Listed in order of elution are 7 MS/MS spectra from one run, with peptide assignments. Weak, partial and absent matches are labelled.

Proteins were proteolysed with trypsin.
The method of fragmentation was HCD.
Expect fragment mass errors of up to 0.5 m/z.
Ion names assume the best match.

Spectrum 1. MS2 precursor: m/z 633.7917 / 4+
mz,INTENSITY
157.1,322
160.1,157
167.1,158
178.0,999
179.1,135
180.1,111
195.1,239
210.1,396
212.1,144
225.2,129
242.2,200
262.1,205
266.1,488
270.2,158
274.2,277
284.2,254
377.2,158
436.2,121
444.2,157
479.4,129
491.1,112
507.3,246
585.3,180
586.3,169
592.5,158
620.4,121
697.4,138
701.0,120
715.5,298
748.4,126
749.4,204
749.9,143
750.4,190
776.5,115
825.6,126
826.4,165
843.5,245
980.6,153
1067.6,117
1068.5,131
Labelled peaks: 157.1 -> b2, 242.2 -> a3, 266.1 -> y2-H2O, 270.2 -> b3, 284.2 -> y2, 444.2 -> y3, 592.5 -> b6, 697.4 -> y6-H2O or b20+++, 715.5 -> y6, 776.5 -> b8, 826.4 -> y7-NH3, 843.5 -> y7, 980.6 -> y8, 1067.6 -> y9
Peptide call: GVLQGHAIQETDDTSHQEAAC(cam)HK
Reliability: 99%

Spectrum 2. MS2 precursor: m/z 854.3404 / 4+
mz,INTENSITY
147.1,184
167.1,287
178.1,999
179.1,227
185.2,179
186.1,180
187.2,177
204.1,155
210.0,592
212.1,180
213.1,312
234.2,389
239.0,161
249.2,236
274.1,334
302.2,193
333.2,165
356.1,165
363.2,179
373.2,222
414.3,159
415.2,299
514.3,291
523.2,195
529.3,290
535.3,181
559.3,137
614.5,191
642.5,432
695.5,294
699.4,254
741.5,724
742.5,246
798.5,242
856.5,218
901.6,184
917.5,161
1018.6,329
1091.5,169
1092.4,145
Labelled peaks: 147.1 -> y1, 234.2 -> y2, 333.2 -> y3, 414.3 -> b4, 529.3 -> b5, 535.3 -> y5, 614.5 -> a6, 642.5 -> b6, 695.5 -> y6, 741.5 -> b7, 742.5 -> b7 isotope, 901.6 -> b8, 1018.6 -> y8
Peptide call: KVDADLVC(cam)PDFC(cam)C(cam)GH(cam)C(cam)YNQYC(cam)C(cam)SDVSK
Reliability: 30%

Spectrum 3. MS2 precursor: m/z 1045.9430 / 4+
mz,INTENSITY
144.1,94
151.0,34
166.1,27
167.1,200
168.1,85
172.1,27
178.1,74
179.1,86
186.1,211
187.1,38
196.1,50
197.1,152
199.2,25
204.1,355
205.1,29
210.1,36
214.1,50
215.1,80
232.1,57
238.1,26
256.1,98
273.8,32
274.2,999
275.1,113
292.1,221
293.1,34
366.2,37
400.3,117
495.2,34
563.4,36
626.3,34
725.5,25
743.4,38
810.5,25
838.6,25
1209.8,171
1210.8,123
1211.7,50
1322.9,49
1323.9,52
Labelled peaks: no assignments
Peptide call: not identified

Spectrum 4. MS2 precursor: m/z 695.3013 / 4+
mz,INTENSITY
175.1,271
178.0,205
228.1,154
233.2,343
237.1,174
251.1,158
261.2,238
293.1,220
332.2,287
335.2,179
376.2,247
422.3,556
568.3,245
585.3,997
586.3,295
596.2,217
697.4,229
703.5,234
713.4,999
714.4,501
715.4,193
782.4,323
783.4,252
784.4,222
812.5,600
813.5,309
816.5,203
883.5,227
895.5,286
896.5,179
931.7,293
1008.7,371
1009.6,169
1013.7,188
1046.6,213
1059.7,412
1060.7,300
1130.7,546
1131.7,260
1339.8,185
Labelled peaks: 175.1 -> y1, 293.1 -> y4++, 335.2 -> y2, 422.3 -> y3, 568.3 -> y4-NH3 or a5, 585.3 -> y4, 586.3 -> y4 isotope, 596.2 -> b5, 713.4 -> y5, 714.4 -> y5 isotope, 782.4 -> b6, 812.5 -> y6, 813.5 -> y6 isotope, 816.5 -> b13++, 883.5 -> y7, 895.5 -> b7, 896.5 -> b7 isotope, 1008.7 -> b8, 1009.6 -> b8 isotope, 1046.6 -> y8, 1339.8 -> b11
Peptide call: (cam)-GNDDHWIIDTDYETYAVQYSC(cam)R
Reliability: 35%
Also possible: GNDDH(cam)WIIDTDYETYAVQYSC(cam)R [30%]; GND(cam)DHWIIDTDYETYAVQYSC(cam)R [5%]

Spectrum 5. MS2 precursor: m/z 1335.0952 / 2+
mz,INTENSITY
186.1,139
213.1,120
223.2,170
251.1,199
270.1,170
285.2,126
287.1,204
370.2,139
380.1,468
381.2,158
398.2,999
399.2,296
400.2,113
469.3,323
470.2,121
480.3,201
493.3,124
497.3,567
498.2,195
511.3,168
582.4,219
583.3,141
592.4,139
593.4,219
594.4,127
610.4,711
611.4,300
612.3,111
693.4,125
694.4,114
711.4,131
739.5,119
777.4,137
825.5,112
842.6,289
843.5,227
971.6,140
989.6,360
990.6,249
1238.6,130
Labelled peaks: 469.3 -> y4-H2O, 470.2 -> y4-H2O isotope, 739.5 -> b6-NH3, 1238.6 -> y11
Peptide call: LLNNWDVC(cam)ADMVGTFTDTED(cam)PAK
Reliability: 15%
Also possible: (cam)-LLNNWDVC(cam)ADMVGTFTDTEDPAK [5%]; LLNNWDVC(cam)ADMVGTFTDTE(cam)DPAK [5%]; LLNNWDVC(cam)ADMVGTFTD(cam)TEDPAK [5%]

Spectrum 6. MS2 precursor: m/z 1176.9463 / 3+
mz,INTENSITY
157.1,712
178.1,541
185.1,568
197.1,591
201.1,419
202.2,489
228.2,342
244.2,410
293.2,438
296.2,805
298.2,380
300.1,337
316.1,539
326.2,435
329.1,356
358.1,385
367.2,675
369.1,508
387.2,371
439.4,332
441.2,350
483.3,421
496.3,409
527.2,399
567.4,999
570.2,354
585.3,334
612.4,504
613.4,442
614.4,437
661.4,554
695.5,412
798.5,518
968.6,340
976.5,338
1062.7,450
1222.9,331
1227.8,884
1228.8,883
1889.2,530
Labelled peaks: 157.1 -> a2, 185.1 -> b2, 244.2 -> a3, 661.4 -> y6, 1227.8 -> y11, 1889.2 -> y17
Peptide call: AISNNEADAVTLDGGLVYEAGLKPNNLKPVVAEF
Reliability: 60%

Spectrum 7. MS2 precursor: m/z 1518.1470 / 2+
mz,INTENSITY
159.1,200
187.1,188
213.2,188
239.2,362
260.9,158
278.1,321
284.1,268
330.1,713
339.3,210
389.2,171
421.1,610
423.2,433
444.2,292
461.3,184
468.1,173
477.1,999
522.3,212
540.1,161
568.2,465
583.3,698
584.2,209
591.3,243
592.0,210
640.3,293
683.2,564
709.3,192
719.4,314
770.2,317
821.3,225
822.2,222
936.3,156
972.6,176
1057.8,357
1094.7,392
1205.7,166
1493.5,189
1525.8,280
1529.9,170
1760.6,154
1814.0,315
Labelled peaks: 159.1 -> imm. W, 260.9 -> b2, 421.1 -> b3, 540.1 -> a4, 568.2 -> b4, 683.2 -> b5, 770.2 -> b6, 1094.7 -> y9
Peptide call: (carb)-GC(cam)C(cam)FDSSIPGVPWC(cam)FKPLQEAEC(cam)TF
Reliability: 40%